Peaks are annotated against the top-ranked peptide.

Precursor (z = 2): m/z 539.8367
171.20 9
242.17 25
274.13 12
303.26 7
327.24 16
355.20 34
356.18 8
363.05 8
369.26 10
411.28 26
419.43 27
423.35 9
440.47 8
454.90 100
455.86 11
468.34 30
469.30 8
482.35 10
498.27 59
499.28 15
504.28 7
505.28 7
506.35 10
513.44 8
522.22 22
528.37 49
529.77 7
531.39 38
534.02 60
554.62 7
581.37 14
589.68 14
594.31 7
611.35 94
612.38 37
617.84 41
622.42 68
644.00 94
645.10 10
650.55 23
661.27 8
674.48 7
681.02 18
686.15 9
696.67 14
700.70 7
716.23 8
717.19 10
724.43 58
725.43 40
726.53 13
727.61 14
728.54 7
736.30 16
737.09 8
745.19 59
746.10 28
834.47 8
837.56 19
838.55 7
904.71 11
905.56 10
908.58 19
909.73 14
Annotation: 454.90 [y8(2+)], 611.35 [y5], 498.27 [y4], 724.43 [y6], 612.38 [y5 iso1], 355.20 [b4], 468.34 [b5], 419.43 [y7(2+)], 411.28 [y3], 242.17 [b3], 908.58 [y8], 837.56 [y7], 327.24 [a4], 499.28 [y4 iso1], 581.37 [b6], 909.73 [y8 iso1], 274.13 [y2], 904.71 [b9], 171.20 [b2], 356.18 [b4 iso1], 469.30 [b5 iso1], 838.55 [y7 iso1], 504.28 [y9(2+)], 594.31 [y5-17]
Candidate sequences:
  AVALILSHVR (confidence 99%)
Modified residues: none; Formula: C49H87N15O12; Theoretical neutral mass: 1077.6659 Da; Precursor error: -6.5 ppm; Cleavages seen: 9 of 9; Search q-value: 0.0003

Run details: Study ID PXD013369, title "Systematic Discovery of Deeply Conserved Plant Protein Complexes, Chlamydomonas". In terms of species, the sample is from Chlamydomonas reinhardtii. Experimental condition: run type: fraction series; strain: UTEX 2337 (cell wall-less); material: whole cells; extract: nuclear extract (CelLytic PN kit); method: size exclusion fractionation (BioSep-SEC-s4000), Orbitrap Fusion; fraction: 34. Cleavage enzyme: trypsin. MS2 resolution: low (0.5 m/z tolerance).